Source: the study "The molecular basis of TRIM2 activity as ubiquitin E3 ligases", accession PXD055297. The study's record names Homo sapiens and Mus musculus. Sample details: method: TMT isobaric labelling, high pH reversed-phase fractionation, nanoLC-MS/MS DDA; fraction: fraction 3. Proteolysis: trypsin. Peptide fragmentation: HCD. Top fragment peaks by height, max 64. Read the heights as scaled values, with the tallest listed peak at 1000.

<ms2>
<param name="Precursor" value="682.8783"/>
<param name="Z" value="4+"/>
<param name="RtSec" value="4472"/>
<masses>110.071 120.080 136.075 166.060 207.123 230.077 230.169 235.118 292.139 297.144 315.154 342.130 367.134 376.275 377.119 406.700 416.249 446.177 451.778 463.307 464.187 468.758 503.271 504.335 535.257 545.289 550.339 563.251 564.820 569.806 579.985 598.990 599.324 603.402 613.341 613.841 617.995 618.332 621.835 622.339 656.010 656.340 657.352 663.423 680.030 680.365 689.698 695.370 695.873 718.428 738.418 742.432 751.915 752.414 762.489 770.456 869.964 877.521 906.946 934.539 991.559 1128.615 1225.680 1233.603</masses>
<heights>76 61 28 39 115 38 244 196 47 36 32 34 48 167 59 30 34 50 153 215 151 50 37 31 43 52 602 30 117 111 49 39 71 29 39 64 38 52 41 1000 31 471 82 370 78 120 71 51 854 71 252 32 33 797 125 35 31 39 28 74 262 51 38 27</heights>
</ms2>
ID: (+229.16)-WEK(+229.16)PEDFIPHGGDVLSSK(+229.16)
Match probability: 99%
Modifications: a TMT 6/10/11-plex tag on the N-terminus, a TMT 6/10/11-plex tag on K3 and a TMT 6/10/11-plex tag on K18
Chemical formula: C117[13C]12H197N26[15N]3O35
Theoretical neutral mass: 2727.4841 Da
Error: +0.0 ppm
Observed mass: 2727.484 Da
Fragment annotation:
376.28  y_1+
463.31  y_2+
550.34  y_3+
663.42  y_4+
762.49  y_5+
877.52  y_6+
934.54  y_7+
991.56  y_8+
1128.62  y_9+
1225.68  y_10+
613.34  y_10++
416.25  b_1+
545.29  b_2+
451.78  b_3++
564.82  b_5++
622.34  b_6++
695.87  b_7++
752.41  b_8++
579.99  b_10+++
598.99  b_11+++
618.00  b_12+++
656.34  b_13+++
207.12  internal PH-CO
230.08  internal GGD
235.12  internal PH
292.14  internal PHG
342.13  internal PED
367.13  internal HGGD
464.19  internal PHGGD
110.07  imm(H)
120.08  imm(F)
230.17  intact tag
599.32  b_11+++ isotope
618.33  b_12+++ isotope